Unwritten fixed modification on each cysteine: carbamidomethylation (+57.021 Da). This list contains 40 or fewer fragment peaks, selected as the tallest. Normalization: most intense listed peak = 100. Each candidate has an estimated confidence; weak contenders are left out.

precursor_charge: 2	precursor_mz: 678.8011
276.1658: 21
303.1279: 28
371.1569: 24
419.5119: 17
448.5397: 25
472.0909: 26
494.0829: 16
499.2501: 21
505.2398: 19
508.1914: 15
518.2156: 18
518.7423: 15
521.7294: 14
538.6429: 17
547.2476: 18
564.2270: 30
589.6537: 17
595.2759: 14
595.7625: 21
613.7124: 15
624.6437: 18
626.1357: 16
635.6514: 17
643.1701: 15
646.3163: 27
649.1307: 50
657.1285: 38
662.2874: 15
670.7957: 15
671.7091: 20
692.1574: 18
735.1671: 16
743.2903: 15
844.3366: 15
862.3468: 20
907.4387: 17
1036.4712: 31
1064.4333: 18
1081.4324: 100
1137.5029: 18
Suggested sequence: FKPGESFGGETSN
Confidence: very strong, 99%
PTMs: none
Elemental formula: C59H85N15O22
Calculated monoisotopic mass: 1355.5994 Da
Intensity explained: 37%
Bond coverage: 6 of 12
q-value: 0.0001
Peptide ends: one end was not made by the enzyme
Fragment assignments:
276.1658: 21 "b2"
303.1279: 28 "y3-H2O"
371.1569: 24 "int PGES"
419.5119: 17 "none"
448.5397: 25 "none"
472.0909: 26 "none"
494.0829: 16 "none"
499.2501: 21 "none"
505.2398: 19 "none"
508.1914: 15 "none"
518.2156: 18 "none"
518.7423: 15 "b10^2"
521.7294: 14 "none"
538.6429: 17 "none"
547.2476: 18 "none"
564.2270: 30 "y6"
589.6537: 17 "none"
595.2759: 14 "none"
595.7625: 21 "none"
613.7124: 15 "none"
624.6437: 18 "none"
626.1357: 16 "none"
635.6514: 17 "none"
643.1701: 15 "none"
646.3163: 27 "b6"
649.1307: 50 "none"
657.1285: 38 "none"
662.2874: 15 "none"
670.7957: 15 "none"
671.7091: 20 "none"
692.1574: 18 "none"
735.1671: 16 "none"
743.2903: 15 "none"
844.3366: 15 "none"
862.3468: 20 "none"
907.4387: 17 "b9"
1036.4712: 31 "b10"
1064.4333: 18 "y11-NH3"
1081.4324: 100 "y11"
1137.5029: 18 "b11"

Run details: Sample details: organism: Macaca fascicularis; material: sperm. Protein cleavage by trypsin. Analysis was carried out on timsTOF Pro.